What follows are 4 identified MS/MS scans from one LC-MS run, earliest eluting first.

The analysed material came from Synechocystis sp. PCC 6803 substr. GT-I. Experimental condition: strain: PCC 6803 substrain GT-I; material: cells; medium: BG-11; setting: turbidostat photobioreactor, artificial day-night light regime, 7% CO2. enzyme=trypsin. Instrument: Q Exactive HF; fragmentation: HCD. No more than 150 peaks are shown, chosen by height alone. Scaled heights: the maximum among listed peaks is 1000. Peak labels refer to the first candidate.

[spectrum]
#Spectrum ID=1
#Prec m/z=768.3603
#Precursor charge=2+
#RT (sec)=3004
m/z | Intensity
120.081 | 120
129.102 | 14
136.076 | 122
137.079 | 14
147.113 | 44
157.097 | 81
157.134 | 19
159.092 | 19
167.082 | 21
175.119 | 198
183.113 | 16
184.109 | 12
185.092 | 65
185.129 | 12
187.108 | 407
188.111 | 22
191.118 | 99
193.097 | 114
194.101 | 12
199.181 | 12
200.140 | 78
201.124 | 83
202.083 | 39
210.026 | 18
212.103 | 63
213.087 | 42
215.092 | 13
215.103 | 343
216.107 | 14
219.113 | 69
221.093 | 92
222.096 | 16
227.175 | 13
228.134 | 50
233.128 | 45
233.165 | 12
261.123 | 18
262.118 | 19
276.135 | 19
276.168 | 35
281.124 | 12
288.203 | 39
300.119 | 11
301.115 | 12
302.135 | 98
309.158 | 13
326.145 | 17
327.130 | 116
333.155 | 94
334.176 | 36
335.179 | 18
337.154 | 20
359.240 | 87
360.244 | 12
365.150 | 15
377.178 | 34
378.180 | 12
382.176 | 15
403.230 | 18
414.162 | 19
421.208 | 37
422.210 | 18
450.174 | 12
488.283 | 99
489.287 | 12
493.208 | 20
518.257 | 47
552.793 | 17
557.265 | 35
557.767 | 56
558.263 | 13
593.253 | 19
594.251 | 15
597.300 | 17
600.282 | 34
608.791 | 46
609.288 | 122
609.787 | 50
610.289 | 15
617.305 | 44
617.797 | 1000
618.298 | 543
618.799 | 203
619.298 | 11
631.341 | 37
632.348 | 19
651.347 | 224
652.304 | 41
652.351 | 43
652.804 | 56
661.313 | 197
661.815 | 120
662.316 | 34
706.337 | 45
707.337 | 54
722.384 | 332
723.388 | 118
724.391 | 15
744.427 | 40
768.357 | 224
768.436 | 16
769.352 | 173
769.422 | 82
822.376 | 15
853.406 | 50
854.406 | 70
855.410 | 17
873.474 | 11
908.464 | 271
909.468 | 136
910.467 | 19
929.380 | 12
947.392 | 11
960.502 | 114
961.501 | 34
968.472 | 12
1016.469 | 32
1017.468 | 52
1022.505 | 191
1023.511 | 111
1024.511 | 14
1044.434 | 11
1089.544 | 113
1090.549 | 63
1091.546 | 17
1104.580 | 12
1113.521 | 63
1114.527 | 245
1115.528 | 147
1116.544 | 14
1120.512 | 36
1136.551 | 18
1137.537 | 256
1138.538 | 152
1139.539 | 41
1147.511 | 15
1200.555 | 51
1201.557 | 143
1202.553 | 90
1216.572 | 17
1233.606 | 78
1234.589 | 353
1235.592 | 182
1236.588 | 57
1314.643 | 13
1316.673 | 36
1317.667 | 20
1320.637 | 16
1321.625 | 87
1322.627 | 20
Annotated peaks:
Y immonium 136.08
Y immonium isotope 137.08
internal SP-CO 157.10
internal AL-CO 157.13
W immonium 159.09
internal SP-H2O 167.08
y1 175.12
internal SP 185.09
internal AL 185.13
a2 187.11
a2 isotope 188.11
internal PN(deam) 213.09
b2 215.10
b2 isotope 216.11
y2 288.20
internal SPN(deam) 300.12
b3 302.14
internal PN(deam)N 327.13
y3 359.24
y3 isotope 360.24
internal SPN(deam)N 414.16
y4 488.28
y4 isotope 489.29
y10-H2O^2+ 608.79
y10-NH3^2+ 609.29
y10-NH3^2+ isotope 609.79
y10-NH3^2+ 2nd isotope 610.29
y10^2+ 617.80
y10^2+ isotope 618.30
y10^2+ 2nd isotope 618.80
y10^2+ 3rd isotope 619.30
y5 651.35
y11-H2O^2+ 652.30
y5 isotope 652.35
y11-NH3^2+ 652.80
y11^2+ 661.31
y11^2+ isotope 661.82
y11^2+ 2nd isotope 662.32
y6 722.38
y6 isotope 723.39
y6 2nd isotope 724.39
precursor^2+ 768.36
y7 908.46
y7 isotope 909.47
y7 2nd isotope 910.47
y8 1022.51
y8 isotope 1023.51
y8 2nd isotope 1024.51
y9-NH3 1120.51
y9 1137.54
y9 isotope 1138.54
y9 2nd isotope 1139.54
y10-H2O 1216.57
y10 1234.59
y10 isotope 1235.59
y10 2nd isotope 1236.59
y11 1321.63
y11 isotope 1322.63
Top hit: DVSPN(deam)NWAYEALR
Reliability: 98%
Bonds covered: 11 of 12

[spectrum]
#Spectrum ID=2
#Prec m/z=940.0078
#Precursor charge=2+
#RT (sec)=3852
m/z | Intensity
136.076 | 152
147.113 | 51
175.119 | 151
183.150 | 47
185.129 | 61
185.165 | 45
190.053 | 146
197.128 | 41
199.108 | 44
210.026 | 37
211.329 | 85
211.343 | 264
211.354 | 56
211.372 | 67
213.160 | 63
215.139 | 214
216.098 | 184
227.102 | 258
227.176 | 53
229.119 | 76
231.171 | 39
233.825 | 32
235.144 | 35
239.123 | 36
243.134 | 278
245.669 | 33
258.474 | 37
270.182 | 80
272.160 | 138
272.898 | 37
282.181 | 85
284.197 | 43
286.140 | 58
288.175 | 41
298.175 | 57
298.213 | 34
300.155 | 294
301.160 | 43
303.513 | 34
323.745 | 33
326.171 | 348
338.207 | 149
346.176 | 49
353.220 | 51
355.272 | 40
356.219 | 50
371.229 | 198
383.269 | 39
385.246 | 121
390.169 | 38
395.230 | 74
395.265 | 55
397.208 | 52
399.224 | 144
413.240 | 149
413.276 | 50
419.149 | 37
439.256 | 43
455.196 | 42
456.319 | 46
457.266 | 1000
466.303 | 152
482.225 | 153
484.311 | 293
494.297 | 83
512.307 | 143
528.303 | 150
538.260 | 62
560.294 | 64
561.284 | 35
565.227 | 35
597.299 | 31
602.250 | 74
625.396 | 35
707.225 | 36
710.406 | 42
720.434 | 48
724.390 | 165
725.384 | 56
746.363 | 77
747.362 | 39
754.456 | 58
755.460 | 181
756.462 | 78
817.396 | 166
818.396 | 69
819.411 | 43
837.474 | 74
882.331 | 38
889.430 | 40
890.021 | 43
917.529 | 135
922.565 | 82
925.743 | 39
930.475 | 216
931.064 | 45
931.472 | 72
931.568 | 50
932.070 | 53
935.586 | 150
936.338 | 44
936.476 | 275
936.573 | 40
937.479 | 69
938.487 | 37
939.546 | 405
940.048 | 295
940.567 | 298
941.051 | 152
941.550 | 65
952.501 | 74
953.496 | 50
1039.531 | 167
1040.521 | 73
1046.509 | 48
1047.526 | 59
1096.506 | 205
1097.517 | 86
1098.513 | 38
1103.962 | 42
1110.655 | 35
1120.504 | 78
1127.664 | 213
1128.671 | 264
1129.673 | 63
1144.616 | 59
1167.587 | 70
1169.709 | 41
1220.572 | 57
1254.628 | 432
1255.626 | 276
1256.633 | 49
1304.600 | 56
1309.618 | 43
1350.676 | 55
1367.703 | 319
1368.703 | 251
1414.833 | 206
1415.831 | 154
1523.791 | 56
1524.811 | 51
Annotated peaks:
y1 147.11
a2 215.14
b2 243.13
internal LGV 270.18
internal LLG 284.20
b3-H2O 338.21
b3 356.22
internal LLGV 383.27
a4 385.25
b4-H2O 395.23
b4 413.24
a5 484.31
y4 494.30
b5 512.31
b6 625.40
y6 724.39
y13-NH3^2+ 725.38
y7 837.47
y8 952.50
y8 isotope 953.50
y9 1039.53
y10 1167.59
y11 1254.63
y11 isotope 1255.63
y11 2nd isotope 1256.63
y12-NH3 1350.68
y12 1367.70
y12 isotope 1368.70
y14 1523.79
Top hit: ELLGVISQSN(deam)ITEFSLK
Reliability: 99%
Bonds covered: 12 of 16

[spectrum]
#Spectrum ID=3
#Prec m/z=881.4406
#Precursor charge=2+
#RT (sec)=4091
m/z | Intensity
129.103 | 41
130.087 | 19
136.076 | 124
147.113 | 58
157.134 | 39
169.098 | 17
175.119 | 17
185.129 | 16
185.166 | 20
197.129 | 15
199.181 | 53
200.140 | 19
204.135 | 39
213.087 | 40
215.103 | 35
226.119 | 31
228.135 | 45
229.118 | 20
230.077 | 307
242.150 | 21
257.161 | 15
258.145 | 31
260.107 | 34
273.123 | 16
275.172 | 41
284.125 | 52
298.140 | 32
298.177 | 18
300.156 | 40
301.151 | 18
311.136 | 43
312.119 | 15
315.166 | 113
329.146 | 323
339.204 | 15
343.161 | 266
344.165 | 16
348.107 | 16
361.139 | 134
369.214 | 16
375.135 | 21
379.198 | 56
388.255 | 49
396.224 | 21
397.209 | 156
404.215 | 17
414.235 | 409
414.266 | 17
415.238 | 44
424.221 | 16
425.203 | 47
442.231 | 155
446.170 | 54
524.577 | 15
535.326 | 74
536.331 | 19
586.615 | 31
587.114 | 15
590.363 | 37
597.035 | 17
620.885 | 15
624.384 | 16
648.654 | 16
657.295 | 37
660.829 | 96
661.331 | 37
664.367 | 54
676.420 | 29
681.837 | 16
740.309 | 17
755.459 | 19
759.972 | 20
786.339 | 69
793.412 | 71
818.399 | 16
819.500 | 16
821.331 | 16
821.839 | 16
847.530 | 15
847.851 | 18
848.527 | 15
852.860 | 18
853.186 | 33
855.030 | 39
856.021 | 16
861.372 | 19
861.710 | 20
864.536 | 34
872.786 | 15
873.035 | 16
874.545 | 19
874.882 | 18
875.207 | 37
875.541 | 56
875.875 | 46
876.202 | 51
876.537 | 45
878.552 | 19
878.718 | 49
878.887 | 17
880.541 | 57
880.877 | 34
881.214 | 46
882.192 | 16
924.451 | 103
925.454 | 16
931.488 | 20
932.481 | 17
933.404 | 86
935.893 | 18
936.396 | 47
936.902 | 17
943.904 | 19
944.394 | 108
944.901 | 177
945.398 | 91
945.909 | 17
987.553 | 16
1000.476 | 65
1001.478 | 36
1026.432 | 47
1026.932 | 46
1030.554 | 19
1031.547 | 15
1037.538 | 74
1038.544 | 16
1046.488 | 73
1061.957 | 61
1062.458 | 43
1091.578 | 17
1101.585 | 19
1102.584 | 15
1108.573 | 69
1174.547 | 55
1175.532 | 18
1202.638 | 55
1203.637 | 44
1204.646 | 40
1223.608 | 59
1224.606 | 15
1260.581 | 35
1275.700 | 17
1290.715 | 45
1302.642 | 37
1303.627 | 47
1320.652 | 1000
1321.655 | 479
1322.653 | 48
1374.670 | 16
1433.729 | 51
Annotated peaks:
y1-H2O 129.10
y1-NH3 130.09
y1 147.11
b2 215.10
y2-H2O 257.16
y2-NH3 258.15
y2 275.17
internal PDA 284.13
internal DAL 300.16
a3 301.15
b3-H2O 311.14
b3-NH3 312.12
b3 329.15
internal N(deam)NI 343.16
internal N(deam)NI isotope 344.17
y3 388.26
internal IPDA 397.21
a4 414.24
a4 isotope 415.24
b4-H2O 424.22
b4-NH3 425.20
b4 442.23
y4 535.33
y4 isotope 536.33
internal PDALME 657.30
y11^2+ 660.83
y11^2+ isotope 661.33
y5 664.37
y6 793.41
y7 924.45
y7 isotope 925.45
y8 1037.54
y8 isotope 1038.54
y9 1108.57
y10 1223.61
y10 isotope 1224.61
y11-H2O 1302.64
y11-NH3 1303.63
y11 1320.65
y11 isotope 1321.66
y11 2nd isotope 1322.65
y12 1433.73
Top hit: VN(deam)NIPDALMEEFLQK
Reliability: 98%
Bonds covered: 13 of 14

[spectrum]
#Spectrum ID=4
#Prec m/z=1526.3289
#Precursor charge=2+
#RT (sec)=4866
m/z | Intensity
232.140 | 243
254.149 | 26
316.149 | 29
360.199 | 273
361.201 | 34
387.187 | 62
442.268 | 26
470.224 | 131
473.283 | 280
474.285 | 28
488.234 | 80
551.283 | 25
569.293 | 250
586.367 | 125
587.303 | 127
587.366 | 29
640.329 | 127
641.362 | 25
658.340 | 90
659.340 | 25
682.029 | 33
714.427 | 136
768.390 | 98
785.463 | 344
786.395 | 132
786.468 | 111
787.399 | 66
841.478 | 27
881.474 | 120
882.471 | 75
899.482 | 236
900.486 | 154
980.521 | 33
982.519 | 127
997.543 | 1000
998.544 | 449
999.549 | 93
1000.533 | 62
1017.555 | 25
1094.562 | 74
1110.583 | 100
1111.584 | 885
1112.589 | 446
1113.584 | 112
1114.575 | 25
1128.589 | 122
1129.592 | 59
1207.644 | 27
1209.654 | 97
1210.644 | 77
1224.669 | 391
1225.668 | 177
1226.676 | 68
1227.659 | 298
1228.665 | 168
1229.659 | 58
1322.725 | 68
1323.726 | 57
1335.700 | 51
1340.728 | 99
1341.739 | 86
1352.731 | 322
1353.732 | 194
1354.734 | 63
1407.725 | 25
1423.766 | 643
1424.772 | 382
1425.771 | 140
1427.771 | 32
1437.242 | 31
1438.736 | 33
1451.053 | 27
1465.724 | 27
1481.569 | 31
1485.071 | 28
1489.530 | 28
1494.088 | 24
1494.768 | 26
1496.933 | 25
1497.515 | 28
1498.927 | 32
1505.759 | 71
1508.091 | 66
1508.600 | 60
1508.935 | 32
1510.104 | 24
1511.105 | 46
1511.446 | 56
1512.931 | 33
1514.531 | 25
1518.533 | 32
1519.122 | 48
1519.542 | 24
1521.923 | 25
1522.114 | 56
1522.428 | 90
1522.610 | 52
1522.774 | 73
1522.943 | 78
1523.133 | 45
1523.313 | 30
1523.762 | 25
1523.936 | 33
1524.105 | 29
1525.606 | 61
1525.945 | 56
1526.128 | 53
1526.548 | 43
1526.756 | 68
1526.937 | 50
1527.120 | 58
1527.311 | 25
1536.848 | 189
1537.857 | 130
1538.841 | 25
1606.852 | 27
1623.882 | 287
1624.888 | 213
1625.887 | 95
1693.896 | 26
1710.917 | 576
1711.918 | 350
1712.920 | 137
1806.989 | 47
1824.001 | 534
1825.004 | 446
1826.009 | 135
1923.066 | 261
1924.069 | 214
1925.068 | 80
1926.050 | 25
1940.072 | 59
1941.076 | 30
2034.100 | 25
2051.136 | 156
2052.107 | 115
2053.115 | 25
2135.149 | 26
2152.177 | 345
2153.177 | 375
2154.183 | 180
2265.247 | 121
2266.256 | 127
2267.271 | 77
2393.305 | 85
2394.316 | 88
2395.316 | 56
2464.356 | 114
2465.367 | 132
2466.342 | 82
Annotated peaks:
y2 232.14
b3 316.15
y3 360.20
y3 isotope 361.20
b4 387.19
internal ITQV 442.27
b5-H2O 470.22
y4 473.28
y4 isotope 474.29
b5 488.23
b6-H2O 569.29
y5 586.37
b6 587.30
y5 isotope 587.37
b7-H2O 640.33
b7 658.34
b7 isotope 659.34
y6 714.43
b8-H2O 768.39
y7 785.46
b8 786.40
y7 isotope 786.47
b8 isotope 787.40
b9-H2O 881.47
b9-H2O isotope 882.47
b9 899.48
b9 isotope 900.49
y9-NH3 980.52
b10-H2O 982.52
y9 997.54
y9 isotope 998.54
y9 2nd isotope 999.55
b10 1000.53
y19-NH3^2+ 1017.56
y10-NH3 1094.56
b11-H2O 1110.58
y10 1111.58
y10 isotope 1112.59
y10 2nd isotope 1113.58
b11 1128.59
b11 isotope 1129.59
y11-NH3 1207.64
b12-H2O 1209.65
y11 1224.67
y11 isotope 1225.67
y11 2nd isotope 1226.68
b12 1227.66
b12 isotope 1228.67
b12 2nd isotope 1229.66
b13-H2O 1322.73
b13-H2O isotope 1323.73
y12-NH3 1335.70
y12 1352.73
y12 isotope 1353.73
y12 2nd isotope 1354.73
y13 1423.77
y13 isotope 1424.77
y13 2nd isotope 1425.77
b14 1427.77
y14 1536.85
y14 isotope 1537.86
y15-NH3 1606.85
y15 1623.88
y15 isotope 1624.89
y15 2nd isotope 1625.89
y16-NH3 1693.90
y16 1710.92
y16 isotope 1711.92
y16 2nd isotope 1712.92
y17 1824.00
y17 isotope 1825.00
y17 2nd isotope 1826.01
y18 1923.07
y18 isotope 1924.07
y18 2nd isotope 1925.07
b19 1940.07
b19 isotope 1941.08
y19-NH3 2034.10
y19 2051.14
y20-NH3 2135.15
y20 2152.18
y20 isotope 2153.18
y20 2nd isotope 2154.18
y21 2265.25
y21 isotope 2266.26
y21 2nd isotope 2267.27
y22 2393.31
y22 isotope 2394.32
y22 2nd isotope 2395.32
y23 2464.36
y23 isotope 2465.37
Top hit: TDVATVAQITQVLSSIAQLNPDAQIIQGR at M+1
Reliability: 99%
Bonds covered: 24 of 28